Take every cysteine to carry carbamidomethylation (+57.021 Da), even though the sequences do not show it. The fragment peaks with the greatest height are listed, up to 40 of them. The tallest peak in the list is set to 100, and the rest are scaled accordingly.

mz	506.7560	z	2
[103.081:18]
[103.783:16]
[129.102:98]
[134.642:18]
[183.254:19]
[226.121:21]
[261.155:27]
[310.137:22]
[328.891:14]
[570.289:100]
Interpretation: KNEAPPDNK
Match confidence: probable
Calculated monoisotopic mass: 1011.4985 Da
Precursor error: -1.1 ppm
Bond coverage: 2 of 8
Organism: Homo sapiens
Measured neutral mass: 1011.497 Da
Peaks accounted for:
m/z 570.289: y5+
m/z 129.102: y1-H2O+
m/z 261.155: y2+
m/z 310.137: PPD internal
m/z 226.121: b2-NH3+

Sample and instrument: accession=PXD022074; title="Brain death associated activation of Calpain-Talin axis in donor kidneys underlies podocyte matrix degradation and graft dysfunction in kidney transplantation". The sample was sourced from Homo sapiens. The sample: run type: fraction series; material: kidney cortex biopsy, pooled; fraction: gel slice 09. Cleavage enzyme: trypsin. Recorded on Q Exactive HF.